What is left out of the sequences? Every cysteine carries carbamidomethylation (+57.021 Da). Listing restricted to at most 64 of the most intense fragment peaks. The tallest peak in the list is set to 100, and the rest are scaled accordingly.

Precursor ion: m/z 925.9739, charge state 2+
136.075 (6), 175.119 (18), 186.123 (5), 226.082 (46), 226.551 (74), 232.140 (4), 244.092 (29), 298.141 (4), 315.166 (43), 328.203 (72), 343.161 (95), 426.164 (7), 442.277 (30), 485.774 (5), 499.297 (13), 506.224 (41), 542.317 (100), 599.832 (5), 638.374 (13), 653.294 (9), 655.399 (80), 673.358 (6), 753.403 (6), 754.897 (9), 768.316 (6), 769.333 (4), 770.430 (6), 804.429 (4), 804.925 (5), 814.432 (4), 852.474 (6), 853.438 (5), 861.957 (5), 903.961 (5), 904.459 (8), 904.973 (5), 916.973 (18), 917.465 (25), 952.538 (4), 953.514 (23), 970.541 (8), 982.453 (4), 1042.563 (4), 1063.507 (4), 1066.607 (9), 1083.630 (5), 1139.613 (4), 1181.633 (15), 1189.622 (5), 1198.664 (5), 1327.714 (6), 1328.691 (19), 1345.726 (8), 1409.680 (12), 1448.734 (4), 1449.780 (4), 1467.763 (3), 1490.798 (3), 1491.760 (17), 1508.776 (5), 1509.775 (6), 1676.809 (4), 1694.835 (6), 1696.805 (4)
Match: [+42.0106]-SNVYFDITVDGRPLGR [99%]
Modified residues: acetylation on the N-terminus; Molecular formula: C82H127N23O26; Explained intensity: 83%; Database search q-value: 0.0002
Assigned peaks:
y10^2+: 542.317
b3: 343.161
y6: 655.399
y3-NH3: 328.203
b2-H2O: 226.082
a3: 315.166
b4: 506.224
y4: 442.277
b2: 244.092
p-NH3^2+: 917.465
y9-NH3: 953.514
y12-NH3: 1328.691
y1: 175.119
p-H2O^2+: 916.973
y13-NH3: 1491.760
y11-NH3: 1181.633
y6-NH3: 638.374
b12: 1409.680
y13^2+: 754.897
b5: 653.294
y10-NH3: 1066.607
y12: 1345.726
y9: 970.541
YFD internal: 426.164
y7-NH3: 753.403
y13 iso1: 1509.775
immonium Y: 136.075
y12-H2O: 1327.714
y7: 770.430
b6: 768.316
y12^2+: 673.358
y8-NH3: 852.474
y14^2+ iso1: 804.925
y11: 1198.664
y13: 1508.776
y9^2+: 485.774
y10: 1083.630
y11^2+: 599.832
b8: 982.453
b9-H2O: 1063.507
y14^2+: 804.429
y2: 232.140
b15: 1676.809
y9-H2O: 952.538

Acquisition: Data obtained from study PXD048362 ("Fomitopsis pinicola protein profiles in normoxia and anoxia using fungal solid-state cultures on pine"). The sample was sourced from Fomitopsis pinicola. Digest: trypsin. Instrument: Orbitrap Exploris 480.